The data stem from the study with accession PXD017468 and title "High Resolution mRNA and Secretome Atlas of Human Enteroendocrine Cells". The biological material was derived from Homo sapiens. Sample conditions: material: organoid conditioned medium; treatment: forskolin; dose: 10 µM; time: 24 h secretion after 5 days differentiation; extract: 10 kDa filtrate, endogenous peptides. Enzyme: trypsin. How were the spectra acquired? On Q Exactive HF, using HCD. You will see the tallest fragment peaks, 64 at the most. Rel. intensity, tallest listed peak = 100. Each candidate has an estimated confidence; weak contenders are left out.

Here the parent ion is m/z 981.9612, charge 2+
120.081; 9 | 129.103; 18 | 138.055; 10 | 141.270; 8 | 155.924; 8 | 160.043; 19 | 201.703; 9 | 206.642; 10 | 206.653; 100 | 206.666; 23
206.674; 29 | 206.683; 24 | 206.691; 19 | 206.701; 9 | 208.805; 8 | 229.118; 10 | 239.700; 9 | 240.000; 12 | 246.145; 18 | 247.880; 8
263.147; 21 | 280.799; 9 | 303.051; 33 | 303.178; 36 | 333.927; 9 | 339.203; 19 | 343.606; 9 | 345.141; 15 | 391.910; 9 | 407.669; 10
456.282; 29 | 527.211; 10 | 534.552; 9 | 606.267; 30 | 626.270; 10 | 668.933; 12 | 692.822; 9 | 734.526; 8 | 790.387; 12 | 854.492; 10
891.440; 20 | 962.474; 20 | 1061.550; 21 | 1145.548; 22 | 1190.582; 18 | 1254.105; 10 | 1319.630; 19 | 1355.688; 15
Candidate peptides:
1. EATGADVEEVATAIGMDQR: 0.90
Calculated mass: 1961.9000 Da | Precursor mass error: +4.0 ppm | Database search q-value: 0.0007 | Neutral mass: 1961.908 Da | Peptide ends: one end was not made by the enzyme | Order not fixed by the main ion series: E1-V7, A13-I14, G15-D17, Q18-R19
Fragment ions:
y2	303.178
y5	606.267
y7	790.387
y8	891.440
y9	962.474
y10	1061.550
y11	1190.582
y12	1319.630
b6-18	527.211
b7-18	626.270
int(TGAD)	345.141